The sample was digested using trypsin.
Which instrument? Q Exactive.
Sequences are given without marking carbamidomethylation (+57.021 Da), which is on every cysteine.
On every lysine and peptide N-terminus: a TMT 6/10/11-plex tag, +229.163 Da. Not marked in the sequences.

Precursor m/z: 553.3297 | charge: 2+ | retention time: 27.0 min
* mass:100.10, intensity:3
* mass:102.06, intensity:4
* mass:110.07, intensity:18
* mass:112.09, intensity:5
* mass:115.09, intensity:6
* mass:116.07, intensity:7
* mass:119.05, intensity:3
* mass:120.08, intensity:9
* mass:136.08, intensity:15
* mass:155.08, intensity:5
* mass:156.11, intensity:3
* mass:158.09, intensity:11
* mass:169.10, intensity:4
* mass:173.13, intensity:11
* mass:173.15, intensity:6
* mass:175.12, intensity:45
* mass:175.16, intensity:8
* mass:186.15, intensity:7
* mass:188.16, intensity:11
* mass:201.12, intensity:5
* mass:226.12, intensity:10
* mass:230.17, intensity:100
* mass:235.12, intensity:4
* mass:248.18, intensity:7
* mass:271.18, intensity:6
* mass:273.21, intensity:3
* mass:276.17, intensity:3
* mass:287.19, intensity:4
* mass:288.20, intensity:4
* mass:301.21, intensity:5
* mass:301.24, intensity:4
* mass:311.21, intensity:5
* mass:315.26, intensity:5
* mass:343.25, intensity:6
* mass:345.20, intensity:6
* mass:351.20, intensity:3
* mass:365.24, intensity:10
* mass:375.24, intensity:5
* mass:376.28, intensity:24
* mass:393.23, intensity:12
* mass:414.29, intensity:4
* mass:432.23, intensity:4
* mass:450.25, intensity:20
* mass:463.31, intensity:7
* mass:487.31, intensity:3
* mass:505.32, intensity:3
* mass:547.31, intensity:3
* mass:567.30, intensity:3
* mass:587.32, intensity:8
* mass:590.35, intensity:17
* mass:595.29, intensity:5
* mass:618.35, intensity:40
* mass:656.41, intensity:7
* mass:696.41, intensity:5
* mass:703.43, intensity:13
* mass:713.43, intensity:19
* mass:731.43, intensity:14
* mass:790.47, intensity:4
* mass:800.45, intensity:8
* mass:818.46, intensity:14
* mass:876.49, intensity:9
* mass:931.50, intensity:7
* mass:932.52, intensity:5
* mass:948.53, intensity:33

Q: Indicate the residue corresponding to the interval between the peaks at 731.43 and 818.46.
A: For a gap of 87.03, the match is serine (S), with residue mass 87.03.

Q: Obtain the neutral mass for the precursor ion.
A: Evaluating 2 × (m/z − 1.00728) gives 1104.645 Da.

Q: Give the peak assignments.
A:
- y1, 175.12
- y2, 288.20
- y3, 375.24
- y6, 656.41
- y7, 713.43
- b1, 393.23
- b2, 450.25
- b3, 547.31
- b4, 618.35
- b5, 731.43
- b6, 818.46
- y1-NH3, 158.09
- y2-NH3, 271.18
- y7-NH3, 696.41
- b6-H2O, 800.45
- a1, 365.24
- a4, 590.35
- a5, 703.43
- a6, 790.47
- int. GPA, 226.12
- imm(R-NH3), 112.09
- imm(Y), 136.08
- cleaved tag, 230.17

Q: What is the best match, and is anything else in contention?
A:
1. YGPALSIR 99%

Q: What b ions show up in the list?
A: b1, b2, b3, b4, b5 and b6.

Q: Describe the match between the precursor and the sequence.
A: With a calculated m/z of 553.3320, the error comes to -4.1 ppm.

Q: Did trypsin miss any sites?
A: None present.